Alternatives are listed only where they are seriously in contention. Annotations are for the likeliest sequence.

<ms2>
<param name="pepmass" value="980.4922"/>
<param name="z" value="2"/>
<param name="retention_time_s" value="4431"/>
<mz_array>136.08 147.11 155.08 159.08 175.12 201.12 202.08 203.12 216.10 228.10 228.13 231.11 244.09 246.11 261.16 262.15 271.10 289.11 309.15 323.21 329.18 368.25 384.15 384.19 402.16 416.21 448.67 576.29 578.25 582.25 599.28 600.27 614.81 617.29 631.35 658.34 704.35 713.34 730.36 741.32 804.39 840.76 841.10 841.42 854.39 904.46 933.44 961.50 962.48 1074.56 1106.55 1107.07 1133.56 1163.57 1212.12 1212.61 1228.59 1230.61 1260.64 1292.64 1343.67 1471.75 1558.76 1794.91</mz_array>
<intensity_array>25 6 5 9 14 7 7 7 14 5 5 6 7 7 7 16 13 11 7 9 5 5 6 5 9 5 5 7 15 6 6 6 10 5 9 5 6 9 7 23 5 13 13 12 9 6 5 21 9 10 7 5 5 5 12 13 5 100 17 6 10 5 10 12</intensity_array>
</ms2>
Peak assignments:
175.12	y1 +R
804.39	y6
933.44	y7 +E
1133.56	y9 +SL
1230.61	y10 +P
1343.67	y11 +I
1471.75	y12 +Q
1558.76	y13 +S
202.08	b2 +SN
289.11	b3 +S
617.29	b6 +ISQ
730.36	b7 +I
658.34	y5-17
1212.61	y10-18
271.10	b3-18
384.19	b4-18
599.28	b6-18
600.27	b6-17
713.34	b7-17
329.18	int. ISQ
416.21	int. SISQ
Best hit: SNSISQIPSLEEMQQLR [99%]
PTMs: none | Chemical formula: C81H138N24O30S | Theoretical neutral mass: 1958.9731 Da | Precursor error: -1.7 ppm | Intensity explained: 38% | Bonds covered: 10 of 16 | Organism: Homo sapiens | Measured neutral mass: 1958.970 Da
Apparently also in the isolation window: TGSSSPPGGPPKPGSQLDSMLGSLQSDLNK/3 at m/z 980.48, with y1 147.11, b2 159.08, b3 246.11, y2 261.16, y5 576.29, y6 704.35, y12 1292.64

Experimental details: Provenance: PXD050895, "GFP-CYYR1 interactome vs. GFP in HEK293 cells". Sample from Homo sapiens. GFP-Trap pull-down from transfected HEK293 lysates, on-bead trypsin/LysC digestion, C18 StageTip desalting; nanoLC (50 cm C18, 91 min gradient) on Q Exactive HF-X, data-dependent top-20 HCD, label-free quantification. Digestion of the proteins employed trypsin. These are HCD spectra acquired on Q Exactive HF-X.